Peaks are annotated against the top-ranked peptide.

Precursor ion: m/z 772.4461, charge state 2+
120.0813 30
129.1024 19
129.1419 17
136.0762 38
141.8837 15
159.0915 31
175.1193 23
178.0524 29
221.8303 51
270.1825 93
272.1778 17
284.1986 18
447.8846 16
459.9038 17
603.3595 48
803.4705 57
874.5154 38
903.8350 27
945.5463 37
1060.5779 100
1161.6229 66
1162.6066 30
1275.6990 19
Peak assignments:
  175.1193 y1
  603.3595 y5
  803.4705 y7
  874.5154 y8
  945.5463 y9
  1060.5779 y10
  1161.6229 y11
  270.1825 b3
  129.1024 a2
  284.1986 int(GLL)
  120.0813 Imm-F
Proposed peptide: VGLLTDAASLPLFAR 99%
PTMs: none
Formula: C71H118N18O20

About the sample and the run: Digestion enzyme: trypsin. Mass spectrometer used: Orbitrap Fusion. The software merged each recognised isotope cluster into one peak at charge 1.